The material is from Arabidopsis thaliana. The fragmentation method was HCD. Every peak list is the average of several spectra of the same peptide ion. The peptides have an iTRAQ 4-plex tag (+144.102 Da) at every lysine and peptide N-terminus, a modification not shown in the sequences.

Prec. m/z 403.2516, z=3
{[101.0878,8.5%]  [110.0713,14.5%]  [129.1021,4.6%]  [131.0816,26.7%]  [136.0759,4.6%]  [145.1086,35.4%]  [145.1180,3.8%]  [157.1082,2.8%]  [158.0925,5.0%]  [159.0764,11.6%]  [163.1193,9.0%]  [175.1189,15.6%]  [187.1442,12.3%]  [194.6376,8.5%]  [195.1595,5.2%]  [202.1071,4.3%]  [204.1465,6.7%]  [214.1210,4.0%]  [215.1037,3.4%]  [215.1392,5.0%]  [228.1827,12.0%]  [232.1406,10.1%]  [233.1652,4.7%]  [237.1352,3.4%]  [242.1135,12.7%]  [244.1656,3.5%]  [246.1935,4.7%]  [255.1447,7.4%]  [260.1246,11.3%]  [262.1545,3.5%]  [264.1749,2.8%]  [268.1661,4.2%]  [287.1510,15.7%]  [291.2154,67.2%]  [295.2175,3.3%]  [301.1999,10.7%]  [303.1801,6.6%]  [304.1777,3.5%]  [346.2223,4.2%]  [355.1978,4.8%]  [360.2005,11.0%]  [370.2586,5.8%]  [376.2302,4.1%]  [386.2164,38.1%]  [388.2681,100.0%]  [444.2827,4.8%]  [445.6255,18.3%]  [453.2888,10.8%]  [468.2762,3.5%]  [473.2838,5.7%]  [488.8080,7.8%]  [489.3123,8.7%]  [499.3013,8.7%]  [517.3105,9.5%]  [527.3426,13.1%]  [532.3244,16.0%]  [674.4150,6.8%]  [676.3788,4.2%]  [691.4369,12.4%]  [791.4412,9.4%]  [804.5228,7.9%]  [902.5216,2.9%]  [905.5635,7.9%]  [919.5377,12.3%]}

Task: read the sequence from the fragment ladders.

Since the precursor at m/z 403.2516 has charge 3+, its neutral mass is 1206.733 Da.

Starting from water plus a proton (19.018), the y series reads from the C-terminus:
y1 291.2154: +272.1976 = K(+144.10)
y2 388.2681: +97.0527 = P
y4 691.4369: +303.1688 = a gap that may be F + R (this step gives no order)
y5 804.5228: +113.0859 = L/I
y6 905.5635: +101.0407 = T
The last y ion falls 302.18 short of MH+, which corresponds to a gap that may be A + S, or G + T, after taking off the terminal +144.10 (this step gives no order)

Series: b; read from: N-terminus; start: a proton (1.007):
b1 232.1406: +231.1333 = S with the terminal +144.10
b2 303.1801: +71.0395 = A
b4 517.3105: +214.1304 = a gap that may be L/I + T (this step gives no order)

These singly charged ions give only part of the sequence: SATL[303.1688]PK. Any L could be I.

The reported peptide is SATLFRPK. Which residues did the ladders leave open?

303.1688: FR, 303.170 by calculation
Calculated mass 1206.733 Da; observed 1206.733 Da.

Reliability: 99%
Interpreted peaks: 388.2681 [y2], 291.2154 [y1], 386.2164 [b3-H2O], 145.1086 [cleaved tag], 527.3426 [y3-NH3], 691.4369 [y4], 187.1442 [int TL-CO], 453.2888 [y6++], 232.1406 [b1], 517.3105 [b4], 489.3123 [a4], 499.3013 [b4-H2O], 194.6376 [y2++], 905.5635 [y6], 804.5228 [y5], 488.8080 [y7++], 674.4150 [y4-NH3], 204.1465 [a1], 303.1801 [b2], 370.2586 [y2-H2O], 215.1392 [int TL], 444.2827 [y6-H2O++], 346.2223 [y4++], 376.2302 [a3], 304.1777 [int FR], 264.1749 [y3-NH3++]